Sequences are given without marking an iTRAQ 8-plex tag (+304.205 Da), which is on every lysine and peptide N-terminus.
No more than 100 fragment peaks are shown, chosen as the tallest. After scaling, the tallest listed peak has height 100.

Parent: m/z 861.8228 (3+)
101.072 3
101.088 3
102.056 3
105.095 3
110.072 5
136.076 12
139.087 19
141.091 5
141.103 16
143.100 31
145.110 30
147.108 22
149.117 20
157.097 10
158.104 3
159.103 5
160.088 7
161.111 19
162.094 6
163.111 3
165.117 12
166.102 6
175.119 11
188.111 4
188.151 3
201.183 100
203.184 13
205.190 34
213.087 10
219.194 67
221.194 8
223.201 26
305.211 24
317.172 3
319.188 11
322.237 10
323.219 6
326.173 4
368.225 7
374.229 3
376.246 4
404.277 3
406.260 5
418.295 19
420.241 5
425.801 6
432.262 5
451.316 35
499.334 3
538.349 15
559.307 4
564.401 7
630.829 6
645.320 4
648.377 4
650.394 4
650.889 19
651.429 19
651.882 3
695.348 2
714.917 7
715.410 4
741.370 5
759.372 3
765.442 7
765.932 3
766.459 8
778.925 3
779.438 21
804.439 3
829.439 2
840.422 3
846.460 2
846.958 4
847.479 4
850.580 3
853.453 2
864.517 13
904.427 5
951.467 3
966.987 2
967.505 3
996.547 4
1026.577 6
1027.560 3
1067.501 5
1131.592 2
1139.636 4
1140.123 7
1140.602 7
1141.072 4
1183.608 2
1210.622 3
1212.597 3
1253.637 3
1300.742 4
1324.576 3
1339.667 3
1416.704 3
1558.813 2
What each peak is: 451.32 -> y1; 538.35 -> y2; 651.43 -> y3; 766.46 -> y4; 432.26 -> y5^2; 1026.58 -> y6; 418.30 -> b1; 425.80 -> b2^2; 499.33 -> b3^2; 650.89 -> b6^2; 714.92 -> b7^2; 779.44 -> b8^2; 101.07 -> imm. Q; 102.06 -> imm. E; 136.08 -> imm. Y; 305.21 -> whole tag
Peptide call: LKFTSDQEYPDLSK (99%)
Formula: C96[13C]21H187N26[15N]3O35 | Calculated mass: 2582.4360 Da | Error: +4.1 ppm | Cleavages seen: 11 of 13 | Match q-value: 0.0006 | Order taken from the database: T4-D6

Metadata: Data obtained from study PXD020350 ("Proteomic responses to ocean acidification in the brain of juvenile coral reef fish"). The origin of the sample is Acanthochromis polyacanthus. Proteolytic enzyme: trypsin. For these measurements the instrument was Q Exactive HF.